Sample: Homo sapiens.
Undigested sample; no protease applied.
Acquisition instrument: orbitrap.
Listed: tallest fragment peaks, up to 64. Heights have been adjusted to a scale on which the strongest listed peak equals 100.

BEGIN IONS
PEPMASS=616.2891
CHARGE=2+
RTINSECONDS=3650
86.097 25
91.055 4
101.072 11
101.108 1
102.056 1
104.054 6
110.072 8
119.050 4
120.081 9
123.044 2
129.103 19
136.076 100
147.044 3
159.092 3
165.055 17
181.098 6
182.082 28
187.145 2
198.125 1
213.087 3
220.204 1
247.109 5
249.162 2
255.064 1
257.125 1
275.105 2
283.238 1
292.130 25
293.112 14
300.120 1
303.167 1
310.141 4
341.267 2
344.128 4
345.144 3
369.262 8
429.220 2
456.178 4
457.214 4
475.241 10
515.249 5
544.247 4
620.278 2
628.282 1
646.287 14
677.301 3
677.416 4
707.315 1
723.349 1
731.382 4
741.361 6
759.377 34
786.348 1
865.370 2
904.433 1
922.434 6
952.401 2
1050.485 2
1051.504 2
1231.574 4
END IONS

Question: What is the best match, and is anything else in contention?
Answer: KSSPDMLYQY
Estimated confidence: 99%

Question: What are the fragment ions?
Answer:
182.082,y1
310.141,y2
303.167,b3
515.249,b5
646.287,b6
759.377,b7
922.434,b8
1050.485,b9
292.130,y2-H2O
293.112,y2-NH3
456.178,y3-NH3
198.125,b2-H2O
628.282,b6-H2O
741.361,b7-H2O
904.433,b8-H2O
101.108,a1
731.382,a7
1231.574,p
213.087,internal PD
300.120,internal SPD
344.128,internal PDM
457.214,internal PDML
620.278,internal PDMLY
86.097,Imm-L/I
101.072,Imm-Q
104.054,Imm-M
136.076,Imm-Y

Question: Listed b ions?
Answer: b3, b5, b6, b7, b8 and b9.

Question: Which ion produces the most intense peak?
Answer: That peak, m/z 136.076, is Imm-Y: the immonium ion of tyrosine.